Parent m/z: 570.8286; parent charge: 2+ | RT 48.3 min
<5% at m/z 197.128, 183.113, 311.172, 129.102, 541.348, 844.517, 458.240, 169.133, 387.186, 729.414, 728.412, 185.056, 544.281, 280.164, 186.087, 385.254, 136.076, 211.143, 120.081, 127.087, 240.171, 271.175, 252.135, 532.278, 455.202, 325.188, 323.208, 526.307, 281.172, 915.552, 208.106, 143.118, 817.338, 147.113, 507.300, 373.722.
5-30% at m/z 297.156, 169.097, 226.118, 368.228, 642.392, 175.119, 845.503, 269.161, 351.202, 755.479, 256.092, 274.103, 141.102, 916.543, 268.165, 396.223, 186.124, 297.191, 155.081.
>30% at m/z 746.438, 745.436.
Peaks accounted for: imm F (120.081); y1 (175.119); b3-H2O (208.106); b3 (226.118); internal-PAV (268.165); a4 (269.161); y2-NH3 (271.175); b4 (297.156); internal-PVN (311.172); a5 (368.228); b5 (396.223); internal-PVNF (458.240); y6-NH3 (728.412); y6 (745.436); y8 (915.552)
Sequence: GAPAVPVNFLR
P(correct): 0.50
Competing matches: another sequence or form, 0.50
Precursor neutral mass: 1139.643 Da

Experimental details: Protein digestion was performed with trypsin. MS instrument: Q Exactive Plus | fragmentation: HCD.